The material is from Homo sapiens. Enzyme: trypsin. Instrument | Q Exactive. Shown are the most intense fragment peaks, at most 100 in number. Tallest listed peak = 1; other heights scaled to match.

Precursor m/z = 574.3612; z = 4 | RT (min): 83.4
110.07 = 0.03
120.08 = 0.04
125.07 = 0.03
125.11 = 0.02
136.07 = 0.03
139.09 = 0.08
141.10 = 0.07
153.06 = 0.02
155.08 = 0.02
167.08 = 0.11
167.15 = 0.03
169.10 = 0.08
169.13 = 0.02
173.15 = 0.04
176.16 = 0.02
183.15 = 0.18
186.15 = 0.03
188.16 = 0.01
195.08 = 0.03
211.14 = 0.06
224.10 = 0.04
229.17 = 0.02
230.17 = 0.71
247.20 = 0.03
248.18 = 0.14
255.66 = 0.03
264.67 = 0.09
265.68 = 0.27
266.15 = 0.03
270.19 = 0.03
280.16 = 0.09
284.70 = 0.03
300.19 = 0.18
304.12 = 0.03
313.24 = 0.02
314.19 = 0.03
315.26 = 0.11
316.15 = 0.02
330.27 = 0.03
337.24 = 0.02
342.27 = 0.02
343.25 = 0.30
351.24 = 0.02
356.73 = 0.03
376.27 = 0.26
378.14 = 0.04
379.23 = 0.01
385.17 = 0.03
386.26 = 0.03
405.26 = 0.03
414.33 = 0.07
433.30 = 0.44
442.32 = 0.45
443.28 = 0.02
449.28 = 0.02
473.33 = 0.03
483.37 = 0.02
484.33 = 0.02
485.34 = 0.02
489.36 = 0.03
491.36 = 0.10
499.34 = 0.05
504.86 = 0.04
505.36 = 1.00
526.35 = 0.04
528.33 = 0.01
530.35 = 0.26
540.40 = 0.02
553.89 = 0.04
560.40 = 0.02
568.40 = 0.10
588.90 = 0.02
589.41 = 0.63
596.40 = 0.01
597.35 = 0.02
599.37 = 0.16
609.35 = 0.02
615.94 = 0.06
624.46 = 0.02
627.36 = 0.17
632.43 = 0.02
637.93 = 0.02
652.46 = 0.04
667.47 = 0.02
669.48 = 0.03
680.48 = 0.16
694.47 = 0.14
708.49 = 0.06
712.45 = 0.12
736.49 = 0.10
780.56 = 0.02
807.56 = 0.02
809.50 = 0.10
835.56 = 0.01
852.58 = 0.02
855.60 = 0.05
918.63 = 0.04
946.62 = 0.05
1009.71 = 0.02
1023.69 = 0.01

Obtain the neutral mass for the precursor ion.
2293.416 Da, where the mass equals 4 times (m/z − 1.00728).

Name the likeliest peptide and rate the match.
[+229.1629]-LVPIK[+229.1629]PAPLPLS[+79.9663]PGK[+229.1629]
Match probability: 0.99
Not ruled out: n/a

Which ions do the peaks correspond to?
141.10 [PA-CO internal], 155.08 [PG internal], 169.10 [PA internal], 183.15 [PI-CO internal], 211.14 [PI internal], 230.17 [whole tag], 265.68 [y3²⁺], 266.15 [PAP internal], 300.19 [y4-H3PO4²⁺], 315.26 [a1], 343.25 [b1], 356.73 [y5-H3PO4²⁺], 376.27 [y1], 378.14 [PLS[+79.9663] internal], 379.23 [PAPL internal], 405.26 [y6-H3PO4²⁺], 414.33 [a2], 433.30 [y2], 442.32 [b2], 505.36 [b5²⁺], 526.35 [K[+229.1629]PA internal], 530.35 [y3], 553.89 [b6²⁺], 568.40 [PIK[+229.1629] internal], 589.41 [b7²⁺], 599.37 [y4-H3PO4], 624.46 [a4], 637.93 [b8²⁺], 652.46 [b4], 667.47 [VPIK[+229.1629] internal], 694.47 [b9²⁺], 712.45 [y5-H3PO4], 736.49 [PIK[+229.1629]PA internal], 809.50 [y6-H3PO4], 1009.71 [b5]

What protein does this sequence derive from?
Transcription factor Sp2 (SP2, Q02086), residues 67 to 81.

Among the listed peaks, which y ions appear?
y1, y2 and y3.

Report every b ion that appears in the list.
b1, b2, b4, b5, b6, b7, b8 and b9.

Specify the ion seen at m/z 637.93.
What appears at m/z 637.93 is b8²⁺, namely the first 8 residues (LVPIKPAP), charge 2+.